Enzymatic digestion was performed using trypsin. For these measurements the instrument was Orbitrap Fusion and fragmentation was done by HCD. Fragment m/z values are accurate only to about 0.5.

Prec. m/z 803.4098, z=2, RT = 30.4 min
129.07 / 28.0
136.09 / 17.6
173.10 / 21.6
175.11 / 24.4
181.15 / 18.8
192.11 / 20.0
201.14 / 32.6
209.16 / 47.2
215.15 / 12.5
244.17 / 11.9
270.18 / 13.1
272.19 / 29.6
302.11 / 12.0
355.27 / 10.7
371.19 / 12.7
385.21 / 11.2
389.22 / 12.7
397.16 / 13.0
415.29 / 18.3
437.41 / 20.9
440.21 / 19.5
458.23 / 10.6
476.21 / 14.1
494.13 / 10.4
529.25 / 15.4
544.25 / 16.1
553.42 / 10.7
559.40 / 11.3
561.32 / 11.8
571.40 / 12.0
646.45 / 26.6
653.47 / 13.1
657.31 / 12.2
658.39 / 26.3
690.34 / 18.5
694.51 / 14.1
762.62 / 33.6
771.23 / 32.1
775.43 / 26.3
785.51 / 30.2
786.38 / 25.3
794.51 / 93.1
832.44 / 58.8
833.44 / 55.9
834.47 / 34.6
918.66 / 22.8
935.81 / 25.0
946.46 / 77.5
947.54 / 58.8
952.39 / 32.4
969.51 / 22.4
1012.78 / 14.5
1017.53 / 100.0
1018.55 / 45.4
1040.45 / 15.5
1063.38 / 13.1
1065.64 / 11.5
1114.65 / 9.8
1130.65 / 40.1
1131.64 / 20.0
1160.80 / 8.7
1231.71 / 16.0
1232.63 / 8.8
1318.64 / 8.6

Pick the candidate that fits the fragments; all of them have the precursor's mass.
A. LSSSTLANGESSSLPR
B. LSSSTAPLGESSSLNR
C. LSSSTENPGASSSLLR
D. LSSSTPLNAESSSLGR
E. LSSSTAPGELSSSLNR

Answer: A

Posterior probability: 99%
Peak annotations: 175.11 [y1]; 272.19 [y2]; 385.21 [y3]; 559.40 [y5]; 646.45 [y6]; 775.43 [y7]; 832.44 [y8]; 946.46 [y9]; 1017.53 [y10]; 1130.65 [y11]; 1231.71 [y12]; 1318.64 [y13]; 201.14 [b2]; 476.21 [b5]; 270.18 [b3-H2O]; 458.23 [b5-H2O]; 571.40 [b6-H2O]; 173.10 [a2]; 561.32 [a6]; 794.51 [p-H2O^2+]; 947.54 [y9 iso1]; 1018.55 [y10 iso1]; 1131.64 [y11 iso1]; 1232.63 [y12 iso1]